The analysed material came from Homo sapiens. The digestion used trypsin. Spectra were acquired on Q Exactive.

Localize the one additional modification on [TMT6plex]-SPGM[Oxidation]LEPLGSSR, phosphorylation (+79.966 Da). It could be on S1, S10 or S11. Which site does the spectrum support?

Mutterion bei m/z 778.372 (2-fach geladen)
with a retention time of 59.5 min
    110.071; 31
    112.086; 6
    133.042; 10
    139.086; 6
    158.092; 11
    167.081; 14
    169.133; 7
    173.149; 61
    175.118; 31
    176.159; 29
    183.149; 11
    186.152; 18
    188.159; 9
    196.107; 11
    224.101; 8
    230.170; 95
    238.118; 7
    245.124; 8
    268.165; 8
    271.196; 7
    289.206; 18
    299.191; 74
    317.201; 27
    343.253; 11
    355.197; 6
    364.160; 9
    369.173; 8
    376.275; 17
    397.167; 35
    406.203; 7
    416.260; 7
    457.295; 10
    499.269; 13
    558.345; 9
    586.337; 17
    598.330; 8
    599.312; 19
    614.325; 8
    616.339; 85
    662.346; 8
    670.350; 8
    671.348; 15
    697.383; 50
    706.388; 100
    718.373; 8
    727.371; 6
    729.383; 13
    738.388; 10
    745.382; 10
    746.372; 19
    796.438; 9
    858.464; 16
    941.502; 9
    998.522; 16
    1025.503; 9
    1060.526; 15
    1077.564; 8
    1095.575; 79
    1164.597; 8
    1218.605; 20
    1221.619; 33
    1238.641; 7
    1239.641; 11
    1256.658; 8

Agreement with b1 at 397.167, y6 at 616.339 and y8 at 858.464 is found for S1 but not for S10. The site that agrees with b1 at 397.167, y6 at 616.339 and y8 at 858.464 is S1 and not S11. Site assignment: S1 ([TMT6plex]-S[Phospho]PGM[Oxidation]LEPLGSSR).

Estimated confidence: very strong
Annotation:
112.086: imm. R-NH3
158.092: y1-NH3
175.118: y1
230.170: cleaved tag
245.124: y2-NH3
268.165: PLG internal
355.197: PLGS internal
369.173: a1
397.167: b1
406.203: y4
598.330: y6-H2O
599.312: y6-NH3
616.339: y6
727.371: y7-H2O
729.383: precursor-H3PO4++
745.382: y7
746.372: precursor-CH4SO++
858.464: y8
941.502: y9-CH4SO
998.522: y10-CH4SO
1095.575: y11-CH4SO